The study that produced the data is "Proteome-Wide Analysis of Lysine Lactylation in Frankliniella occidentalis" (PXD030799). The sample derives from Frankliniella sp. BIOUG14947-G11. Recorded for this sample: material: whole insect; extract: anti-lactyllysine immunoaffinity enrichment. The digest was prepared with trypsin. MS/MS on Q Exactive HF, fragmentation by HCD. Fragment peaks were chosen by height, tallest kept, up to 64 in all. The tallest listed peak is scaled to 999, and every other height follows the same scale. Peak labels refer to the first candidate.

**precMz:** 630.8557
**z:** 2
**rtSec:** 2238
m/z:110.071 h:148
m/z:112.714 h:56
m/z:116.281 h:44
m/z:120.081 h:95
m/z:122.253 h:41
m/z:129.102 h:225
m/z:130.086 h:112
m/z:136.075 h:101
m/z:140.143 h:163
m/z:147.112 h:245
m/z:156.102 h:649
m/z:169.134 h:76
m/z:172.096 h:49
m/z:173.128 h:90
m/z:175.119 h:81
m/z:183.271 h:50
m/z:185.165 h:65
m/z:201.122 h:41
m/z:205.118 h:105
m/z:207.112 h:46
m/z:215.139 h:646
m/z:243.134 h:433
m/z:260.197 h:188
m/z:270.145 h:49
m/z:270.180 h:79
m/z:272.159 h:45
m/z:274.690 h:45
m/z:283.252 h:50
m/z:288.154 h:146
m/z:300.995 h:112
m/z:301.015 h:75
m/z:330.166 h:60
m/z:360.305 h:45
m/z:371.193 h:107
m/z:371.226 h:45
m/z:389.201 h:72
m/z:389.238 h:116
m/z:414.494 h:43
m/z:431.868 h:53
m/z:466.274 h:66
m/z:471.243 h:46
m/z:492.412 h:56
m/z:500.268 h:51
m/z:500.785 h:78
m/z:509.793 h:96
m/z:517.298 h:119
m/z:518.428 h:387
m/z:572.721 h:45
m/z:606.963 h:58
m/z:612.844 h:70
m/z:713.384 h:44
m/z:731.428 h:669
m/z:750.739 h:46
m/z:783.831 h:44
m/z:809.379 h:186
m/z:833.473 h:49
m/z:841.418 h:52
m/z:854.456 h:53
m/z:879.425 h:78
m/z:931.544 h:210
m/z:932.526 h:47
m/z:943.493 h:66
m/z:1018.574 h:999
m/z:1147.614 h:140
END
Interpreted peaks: 147.112 is y1 | 260.197 is y2 | 389.238 is y3 | 517.298 is y4 | 731.428 is y6 | 931.544 is y7 | 466.274 is y7^2+ | 1018.574 is y8 | 509.793 is y8^2+ | 1147.614 is y9 | 243.134 is b2 | 330.166 is b3 | 129.102 is y1-H2O | 130.086 is y1-NH3 | 371.226 is y3-H2O | 500.268 is y4-NH3 | 500.785 is y8-H2O^2+ | 854.456 is b7-H2O | 215.139 is a2 | 270.145 is int SK(+72.02)-H2O | 288.154 is int SK(+72.02) | 371.193 is int LQE | 389.201 is int SK(+72.02)T
Top hit: LESK(+72.02)TLQELK 0.90
Modifications: lactylation on K4; Theoretical neutral mass: 1259.6973 Da; Precursor mass error: -0.3 ppm; Backbone bonds with an ion: 8 of 9; Precursor neutral mass: 1259.697 Da; Residues the ladder does not order: T5-L6